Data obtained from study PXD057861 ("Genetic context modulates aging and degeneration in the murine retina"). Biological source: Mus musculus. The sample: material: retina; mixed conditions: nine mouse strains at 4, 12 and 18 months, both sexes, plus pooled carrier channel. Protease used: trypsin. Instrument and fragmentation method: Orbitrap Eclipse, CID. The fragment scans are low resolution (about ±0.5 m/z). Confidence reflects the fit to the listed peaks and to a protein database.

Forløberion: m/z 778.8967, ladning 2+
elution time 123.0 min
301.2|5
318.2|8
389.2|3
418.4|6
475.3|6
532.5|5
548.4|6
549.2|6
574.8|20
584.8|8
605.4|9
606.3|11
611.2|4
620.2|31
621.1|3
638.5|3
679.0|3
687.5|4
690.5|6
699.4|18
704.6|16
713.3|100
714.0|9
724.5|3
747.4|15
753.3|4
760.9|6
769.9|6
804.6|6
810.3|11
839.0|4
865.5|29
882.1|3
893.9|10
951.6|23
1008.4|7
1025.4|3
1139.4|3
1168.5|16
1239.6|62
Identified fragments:
y2 +WL	318.2
y3 +A	389.2
y5 +GC[Carbamidomethyl]	606.3
y6 +F	753.3
y7 +G	810.3
y9 +SQ	1025.4
y10 +N	1139.4
b1 +[TMTpro]-L	418.4
b2 +N	532.5
b4 +SQ	747.4
b5 +G	804.6
b6 +F	951.6
b8 +GC[Carbamidomethyl]	1168.5
b9 +A	1239.6
prec-H2O²⁺	769.9
Best match: [TMTpro]-LNSQGFGC[Carbamidomethyl]AWL (prob. 99%)
Modifications: a TMTpro tag on the N-terminus and carbamidomethylation on C8
Monoisotopic mass: 1555.7778 Da
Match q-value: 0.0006
Protein's organism: Mus musculus
Neutral mass: 1555.779 Da